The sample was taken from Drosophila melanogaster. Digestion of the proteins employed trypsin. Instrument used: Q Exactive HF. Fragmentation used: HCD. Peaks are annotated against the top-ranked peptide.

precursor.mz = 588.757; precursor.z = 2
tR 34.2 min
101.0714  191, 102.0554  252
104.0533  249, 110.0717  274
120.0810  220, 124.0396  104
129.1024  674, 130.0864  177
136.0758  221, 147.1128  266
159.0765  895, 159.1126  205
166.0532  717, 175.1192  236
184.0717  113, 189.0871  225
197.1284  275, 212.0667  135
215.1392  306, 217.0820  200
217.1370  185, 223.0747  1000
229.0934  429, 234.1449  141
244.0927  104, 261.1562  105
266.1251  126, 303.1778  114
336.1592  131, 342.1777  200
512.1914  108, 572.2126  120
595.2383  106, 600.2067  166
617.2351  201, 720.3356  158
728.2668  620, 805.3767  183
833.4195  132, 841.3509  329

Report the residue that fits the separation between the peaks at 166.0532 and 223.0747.
Gap 57.0215: glycine (G), residue mass 57.0215.

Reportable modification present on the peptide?
Yes. On the peptide: oxidation on M10.

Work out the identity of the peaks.
y1+ 166.0532 | y2+ 223.0747 | y3+ 336.1592 | b2+ 217.0820 | b5+ 600.2067 | b6+ 728.2668 | b7+ 841.3509 | y2-CH4SO+ 159.0765 | a2+ 189.0871 | a5+ 572.2126 | int(MDHQ) 512.1914 | imm. Q 101.0714 | imm. E 102.0554 | imm. M 104.0533 | imm. H 110.0717

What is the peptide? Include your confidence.
1) SEMDHQILGM(ox)	99%